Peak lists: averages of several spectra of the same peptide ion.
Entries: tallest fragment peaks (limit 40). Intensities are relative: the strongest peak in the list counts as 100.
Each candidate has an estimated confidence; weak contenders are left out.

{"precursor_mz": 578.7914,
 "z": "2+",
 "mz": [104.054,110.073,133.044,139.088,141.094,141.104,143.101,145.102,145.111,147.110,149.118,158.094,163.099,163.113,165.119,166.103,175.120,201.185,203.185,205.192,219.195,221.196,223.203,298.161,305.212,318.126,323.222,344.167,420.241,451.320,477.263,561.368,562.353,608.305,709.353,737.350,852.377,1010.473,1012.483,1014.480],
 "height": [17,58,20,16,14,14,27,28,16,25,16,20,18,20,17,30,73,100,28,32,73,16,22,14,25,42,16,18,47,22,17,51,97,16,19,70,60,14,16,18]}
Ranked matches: {"[iTRAQ8plex]-DGMTIC[Carbamidomethyl]R": "99%"}
Modified residues: an iTRAQ 8-plex tag on the N-terminus and carbamidomethylation on C6
Monoisotopic mass: 1155.5683 Da
Matched intensity: 29%
Source protein: Transcriptional regulatory protein RstA (rstA, P52108)
Location: 59-65
Annotated peaks: immonium M at 104.054 | immonium C(cam) at 133.044 | y1-NH3 at 158.094 | y1 at 175.120 | cleaved tag at 305.212 | y2-NH3 at 318.126 | b1 at 420.241 | b2 at 477.263 | b3 at 608.305 | b4 at 709.353 | y6 at 737.350

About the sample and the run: This sample is of Escherichia coli origin. Ions fragmented via HCD.